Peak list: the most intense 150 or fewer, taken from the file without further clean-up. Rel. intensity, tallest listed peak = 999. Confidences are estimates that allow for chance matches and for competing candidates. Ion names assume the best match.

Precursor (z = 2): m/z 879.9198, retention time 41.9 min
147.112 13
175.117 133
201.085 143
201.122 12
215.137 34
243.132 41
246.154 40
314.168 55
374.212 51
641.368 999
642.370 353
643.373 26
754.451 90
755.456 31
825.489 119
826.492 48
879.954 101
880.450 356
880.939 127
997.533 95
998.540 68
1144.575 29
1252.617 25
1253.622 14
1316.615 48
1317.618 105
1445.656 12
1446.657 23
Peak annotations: 641.368 [y6], 642.370 [y6 isotope], 201.085 [b2], 175.117 [y1], 825.489 [y8], 997.533 [y10], 754.451 [y7], 998.540 [y10 isotope], 314.168 [b3], 374.212 [y3], 1316.615 [y13], 826.492 [y8 isotope], 243.132 [int(EI)], 246.154 [y2], 215.137 [int(EI-CO)], 755.456 [y7 isotope], 1144.575 [y11], 643.373 [y6 2nd isotope], 1252.617 [y13-CH4SO], 1253.622 [y13-CH4SO isotope], 1445.656 [y14]
Possible sequences:
  AEIEGDM(+15.99)GDALPGLQAR [0.99]
Modified residues: oxidation on M7
Share of listed intensity explained: 77%
Cleavages seen: 11 of 16
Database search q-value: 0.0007
Neutral mass: 1757.825 Da

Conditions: Cleavage enzyme: trypsin. Measured on Q Exactive.